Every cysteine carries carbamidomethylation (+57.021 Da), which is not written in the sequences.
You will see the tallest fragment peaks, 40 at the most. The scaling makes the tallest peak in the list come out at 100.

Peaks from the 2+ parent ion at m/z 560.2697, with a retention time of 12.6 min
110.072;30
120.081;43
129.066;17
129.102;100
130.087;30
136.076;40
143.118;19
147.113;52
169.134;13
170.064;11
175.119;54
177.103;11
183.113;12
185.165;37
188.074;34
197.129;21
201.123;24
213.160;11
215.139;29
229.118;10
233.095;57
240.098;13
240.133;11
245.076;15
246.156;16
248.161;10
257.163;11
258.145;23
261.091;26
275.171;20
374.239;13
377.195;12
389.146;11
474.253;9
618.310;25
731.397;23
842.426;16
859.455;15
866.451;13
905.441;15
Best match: MEQLDEVQK, 99%
Chemical formula: C46H78N12O18S; Calculated mass: 1118.5278 Da; Explained intensity: 45%; Cleavages seen: 6 of 8; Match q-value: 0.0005; Precursor neutral mass: 1118.525 Da
What each peak is: y1-H2O 129.10, y1-NH3 130.09, y1 147.11, a2 233.10, y2-H2O 257.16, y2-NH3 258.15, b2 261.09, y2 275.17, y3 374.24, b3 389.15, y5 618.31, y6 731.40, y7-NH3 842.43, y7 859.46

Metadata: Protease: trypsin. The spectra were recorded on Q Exactive.